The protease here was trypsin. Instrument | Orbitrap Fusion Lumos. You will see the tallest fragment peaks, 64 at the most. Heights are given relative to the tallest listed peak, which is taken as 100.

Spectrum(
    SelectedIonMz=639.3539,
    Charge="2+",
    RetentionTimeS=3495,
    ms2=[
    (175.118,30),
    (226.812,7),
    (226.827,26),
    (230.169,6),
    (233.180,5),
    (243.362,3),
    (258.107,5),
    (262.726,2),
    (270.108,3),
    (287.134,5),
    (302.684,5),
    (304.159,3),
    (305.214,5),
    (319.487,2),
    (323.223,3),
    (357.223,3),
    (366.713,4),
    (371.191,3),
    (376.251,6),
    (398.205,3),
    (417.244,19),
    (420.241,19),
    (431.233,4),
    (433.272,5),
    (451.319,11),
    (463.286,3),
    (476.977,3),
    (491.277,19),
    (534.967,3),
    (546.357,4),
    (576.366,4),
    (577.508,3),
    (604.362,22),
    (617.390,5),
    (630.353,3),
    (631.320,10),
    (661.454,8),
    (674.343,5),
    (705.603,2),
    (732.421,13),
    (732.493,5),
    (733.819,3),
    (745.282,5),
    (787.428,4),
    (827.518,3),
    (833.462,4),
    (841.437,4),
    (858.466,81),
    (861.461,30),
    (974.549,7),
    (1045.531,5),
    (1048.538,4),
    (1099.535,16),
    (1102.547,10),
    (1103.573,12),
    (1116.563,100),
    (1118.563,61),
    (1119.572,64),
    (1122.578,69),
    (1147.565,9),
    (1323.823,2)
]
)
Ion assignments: y1 (175.118) | y2 (304.159) | y3 (417.244) | y5 (674.343) | y6 (787.428) | y7 (858.466) | b1 (420.241) | b2 (491.277) | b3 (604.362) | b4 (732.421) | b5 (861.461) | b6 (974.549) | y2-NH3 (287.134) | y7-NH3 (841.437) | a2 (463.286) | a3 (576.366) | a5 (833.462) | precursor-H2O++ (630.353) | int. LQE (371.191) | tag ion (305.214)
Peptide candidates:
#1 (tmtpro)-DALQELER: 0.99
Modified residues: a TMTpro tag on the N-terminus; Measured neutral mass: 1276.693 Da; Residues whose order the peaks leave open: none